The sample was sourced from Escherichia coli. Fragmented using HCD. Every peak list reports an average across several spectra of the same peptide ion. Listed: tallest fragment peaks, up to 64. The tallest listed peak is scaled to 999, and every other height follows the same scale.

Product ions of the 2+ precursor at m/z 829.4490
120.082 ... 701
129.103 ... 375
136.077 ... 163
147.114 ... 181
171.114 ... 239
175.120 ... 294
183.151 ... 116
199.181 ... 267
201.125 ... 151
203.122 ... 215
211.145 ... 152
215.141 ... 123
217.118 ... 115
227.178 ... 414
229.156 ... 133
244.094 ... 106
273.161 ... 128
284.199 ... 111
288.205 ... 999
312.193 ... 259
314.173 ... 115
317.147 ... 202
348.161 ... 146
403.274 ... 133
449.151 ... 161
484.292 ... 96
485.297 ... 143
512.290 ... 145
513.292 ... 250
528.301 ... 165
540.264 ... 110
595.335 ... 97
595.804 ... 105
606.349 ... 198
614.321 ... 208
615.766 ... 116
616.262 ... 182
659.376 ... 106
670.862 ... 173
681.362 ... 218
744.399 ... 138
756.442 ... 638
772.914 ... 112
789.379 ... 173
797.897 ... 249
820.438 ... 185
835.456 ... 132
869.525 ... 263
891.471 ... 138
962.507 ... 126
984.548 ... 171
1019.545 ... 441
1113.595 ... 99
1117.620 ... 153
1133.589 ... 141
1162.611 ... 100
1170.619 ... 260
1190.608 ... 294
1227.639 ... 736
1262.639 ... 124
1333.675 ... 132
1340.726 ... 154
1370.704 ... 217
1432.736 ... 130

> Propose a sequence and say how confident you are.
IGFIGGEDLPGKADIR (prob. 0.99)

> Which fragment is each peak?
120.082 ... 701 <immonium F>
129.103 ... 375 <?>
136.077 ... 163 <?>
147.114 ... 181 <?>
171.114 ... 239 <b2>
175.120 ... 294 <y1>
183.151 ... 116 <int(LP-CO)>
199.181 ... 267 <?>
201.125 ... 151 <?>
203.122 ... 215 <?>
211.145 ... 152 <int(LP)>
215.141 ... 123 <?>
217.118 ... 115 <?>
227.178 ... 414 <?>
229.156 ... 133 <?>
244.094 ... 106 <int(GGE)>
273.161 ... 128 <?>
284.199 ... 111 <?>
288.205 ... 999 <y2>
312.193 ... 259 <?>
314.173 ... 115 <?>
317.147 ... 202 <?>
348.161 ... 146 <?>
403.274 ... 133 <?>
449.151 ... 161 <?>
484.292 ... 96 <?>
485.297 ... 143 <?>
512.290 ... 145 <?>
513.292 ... 250 <?>
528.301 ... 165 <?>
540.264 ... 110 <?>
595.335 ... 97 <?>
595.804 ... 105 <?>
606.349 ... 198 <?>
614.321 ... 208 <y12²⁺>
615.766 ... 116 <?>
616.262 ... 182 <?>
659.376 ... 106 <?>
670.862 ... 173 <y13²⁺>
681.362 ... 218 <?>
744.399 ... 138 <y14²⁺>
756.442 ... 638 <y7>
772.914 ... 112 <y15²⁺>
789.379 ... 173 <b8>
797.897 ... 249 <?>
820.438 ... 185 <precursor-H2O²⁺>
835.456 ... 132 <?>
869.525 ... 263 <y8>
891.471 ... 138 <?>
962.507 ... 126 <?>
984.548 ... 171 <y9>
1019.545 ... 441 <?>
1113.595 ... 99 <y10>
1117.620 ... 153 <?>
1133.589 ... 141 <?>
1162.611 ... 100 <?>
1170.619 ... 260 <y11>
1190.608 ... 294 <?>
1227.639 ... 736 <y12>
1262.639 ... 124 <?>
1333.675 ... 132 <?>
1340.726 ... 154 <y13>
1370.704 ... 217 <b14>
1432.736 ... 130 <?>

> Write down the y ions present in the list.
y1, y2, y7, y8, y9, y10, y11, y12, y13, y14 and y15.

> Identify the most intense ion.
m/z 288.205 represents y2, namely the last 2 residues (IR), charge 1+.

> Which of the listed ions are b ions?
b2, b8 and b14.